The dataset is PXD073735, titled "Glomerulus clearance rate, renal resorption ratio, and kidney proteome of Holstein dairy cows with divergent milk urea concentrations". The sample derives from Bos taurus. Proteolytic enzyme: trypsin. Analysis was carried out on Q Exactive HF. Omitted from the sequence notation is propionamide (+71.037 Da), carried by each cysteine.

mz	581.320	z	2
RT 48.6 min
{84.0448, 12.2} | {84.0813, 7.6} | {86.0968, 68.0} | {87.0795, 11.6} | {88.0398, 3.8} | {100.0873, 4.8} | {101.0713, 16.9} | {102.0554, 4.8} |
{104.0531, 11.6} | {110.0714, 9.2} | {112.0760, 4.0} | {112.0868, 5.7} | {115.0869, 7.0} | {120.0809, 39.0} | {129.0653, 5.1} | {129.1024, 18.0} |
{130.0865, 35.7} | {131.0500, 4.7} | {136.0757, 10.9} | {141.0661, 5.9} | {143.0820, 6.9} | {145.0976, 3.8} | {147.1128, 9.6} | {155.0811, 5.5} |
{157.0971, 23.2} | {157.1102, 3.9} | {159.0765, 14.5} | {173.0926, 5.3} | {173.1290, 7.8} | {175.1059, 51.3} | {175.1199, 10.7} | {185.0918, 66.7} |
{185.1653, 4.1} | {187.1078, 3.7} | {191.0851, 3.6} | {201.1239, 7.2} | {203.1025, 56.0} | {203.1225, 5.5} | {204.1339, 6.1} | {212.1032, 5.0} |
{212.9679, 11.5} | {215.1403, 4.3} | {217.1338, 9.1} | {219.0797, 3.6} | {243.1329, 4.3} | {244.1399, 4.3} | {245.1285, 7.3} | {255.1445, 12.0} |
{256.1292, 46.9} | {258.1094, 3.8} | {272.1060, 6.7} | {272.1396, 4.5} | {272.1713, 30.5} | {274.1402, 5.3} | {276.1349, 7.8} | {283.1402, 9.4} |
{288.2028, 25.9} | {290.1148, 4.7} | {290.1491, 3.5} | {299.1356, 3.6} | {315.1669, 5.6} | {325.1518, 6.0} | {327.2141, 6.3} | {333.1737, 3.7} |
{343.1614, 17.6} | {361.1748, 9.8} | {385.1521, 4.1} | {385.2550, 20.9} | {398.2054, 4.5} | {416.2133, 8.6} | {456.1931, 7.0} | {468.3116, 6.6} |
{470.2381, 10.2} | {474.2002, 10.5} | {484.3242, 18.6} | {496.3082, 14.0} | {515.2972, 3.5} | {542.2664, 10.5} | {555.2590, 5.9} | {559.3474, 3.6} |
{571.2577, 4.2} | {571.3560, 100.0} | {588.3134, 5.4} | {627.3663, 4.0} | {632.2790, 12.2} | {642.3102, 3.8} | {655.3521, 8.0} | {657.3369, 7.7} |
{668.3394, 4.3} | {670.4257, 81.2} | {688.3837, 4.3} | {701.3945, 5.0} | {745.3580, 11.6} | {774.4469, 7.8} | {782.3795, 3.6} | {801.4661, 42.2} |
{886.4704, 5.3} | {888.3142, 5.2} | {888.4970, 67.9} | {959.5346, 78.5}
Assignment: TTASMVSVLPR (confidence 99%)
Theoretical neutral mass: 1160.6223 Da; Matched intensity: 61%; Cleavages seen: 9 of 10; Organism: Bos taurus; Order not fixed by the main ion series: none
Identified fragments:
- imm L/I, 86.10
- imm M, 104.05
- imm R-17, 112.09
- int AS-18, 141.07
- int TA-28, 145.10
- int TA-18, 155.08
- y1-18, 157.11
- int AS, 159.08
- int TA, 173.09
- a2, 175.11
- y1, 175.12
- b2-18, 185.09
- int SM-28, 191.09
- b2, 203.10
- int SM, 219.08
- y2-17, 255.14
- b3-18, 256.13
- int ASM-18, 272.11
- y2, 272.17
- b3, 274.14
- int ASM, 290.11
- b4-18, 343.16
- b4, 361.17
- y3, 385.26
- b5-18, 474.20
- y4, 484.32
- y5, 571.36
- y6, 670.43
- y7, 801.47
- y8, 888.50
- y9, 959.53
Probably mixed in: VSHVSTGGGASLELLEGK (3+, m/z 580.98): y1 147.11, b2 187.11, y2 204.13, y5 559.35, b7 668.34, y6 688.38, b9 782.38